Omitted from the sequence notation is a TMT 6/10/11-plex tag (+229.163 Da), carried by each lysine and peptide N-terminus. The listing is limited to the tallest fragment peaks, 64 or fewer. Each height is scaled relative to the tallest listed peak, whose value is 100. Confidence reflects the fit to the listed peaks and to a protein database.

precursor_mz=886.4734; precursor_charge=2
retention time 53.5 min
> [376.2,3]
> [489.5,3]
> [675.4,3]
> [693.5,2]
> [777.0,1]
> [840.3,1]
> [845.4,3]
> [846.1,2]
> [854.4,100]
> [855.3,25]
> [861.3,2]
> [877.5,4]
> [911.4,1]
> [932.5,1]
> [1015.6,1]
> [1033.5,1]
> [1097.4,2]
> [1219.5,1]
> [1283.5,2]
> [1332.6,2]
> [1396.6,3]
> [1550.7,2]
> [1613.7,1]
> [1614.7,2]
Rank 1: TSFQM(ox)AGEWLK
Confidence: strong, 90%
Modifications: oxidation on M5
Calculated monoisotopic mass: 1770.9380 Da
Precursor error: -3.3 ppm
Intensity explained: 14%
Bonds covered: 6 of 10
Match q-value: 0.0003
Species: Homo sapiens
Order not shown by the fragments: T1-Q4, G7-E8
Identified fragments:
- y1, 376.2
- y2, 489.5
- y5, 861.3
- y6, 932.5
- b4, 693.5
- b5, 840.3
- b6, 911.4
- b8, 1097.4
- b9, 1283.5
- b10, 1396.6
- precursor-H2O++, 877.5

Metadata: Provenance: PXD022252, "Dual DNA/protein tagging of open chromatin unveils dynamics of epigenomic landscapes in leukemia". Organism of origin: Homo sapiens. Sample conditions: material: nuclear lysate; extract: streptavidin enrichment of biotin-tagged chromatin proteins. The protease used was trypsin. The spectra come from LTQ Orbitrap, and fragmentation was by CID. The fragment scans are low resolution (about ±0.5 m/z).